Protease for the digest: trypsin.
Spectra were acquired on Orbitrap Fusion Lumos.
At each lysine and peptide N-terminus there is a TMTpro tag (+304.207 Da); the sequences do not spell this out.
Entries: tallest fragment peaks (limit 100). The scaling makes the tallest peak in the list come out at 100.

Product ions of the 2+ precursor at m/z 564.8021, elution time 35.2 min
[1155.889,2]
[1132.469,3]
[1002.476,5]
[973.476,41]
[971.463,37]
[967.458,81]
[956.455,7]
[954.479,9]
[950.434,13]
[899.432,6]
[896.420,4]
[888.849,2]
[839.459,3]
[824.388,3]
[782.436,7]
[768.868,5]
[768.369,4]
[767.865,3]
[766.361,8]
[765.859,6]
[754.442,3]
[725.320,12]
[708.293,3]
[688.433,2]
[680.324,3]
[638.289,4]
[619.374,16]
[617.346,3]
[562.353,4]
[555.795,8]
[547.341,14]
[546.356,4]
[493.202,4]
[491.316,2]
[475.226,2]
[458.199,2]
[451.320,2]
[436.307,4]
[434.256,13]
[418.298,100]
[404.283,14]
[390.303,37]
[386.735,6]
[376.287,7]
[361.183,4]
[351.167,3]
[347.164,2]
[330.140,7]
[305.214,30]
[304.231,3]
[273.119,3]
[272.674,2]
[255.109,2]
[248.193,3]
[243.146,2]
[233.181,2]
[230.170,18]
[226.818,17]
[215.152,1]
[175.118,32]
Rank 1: VSAGYGDR
Certainty: 99%
Calculated mass: 1127.5896 Da
Precursor mass error: +0.1 ppm
Order not shown by the fragments: none
Annotated peaks: 175.118 [y_1], 273.119 [y_2-NH3], 305.214 [whole tag], 330.140 [y_3-NH3], 347.164 [y_3], 376.287 [a_1], 404.283 [b_1], 491.316 [b_2], 493.202 [y_4-NH3], 555.795 [p-H2O 2+], 562.353 [b_3], 619.374 [b_4], 638.289 [y_6], 708.293 [y_7-NH3], 725.320 [y_7], 754.442 [a_5], 782.436 [b_5], 839.459 [b_6], 954.479 [b_7]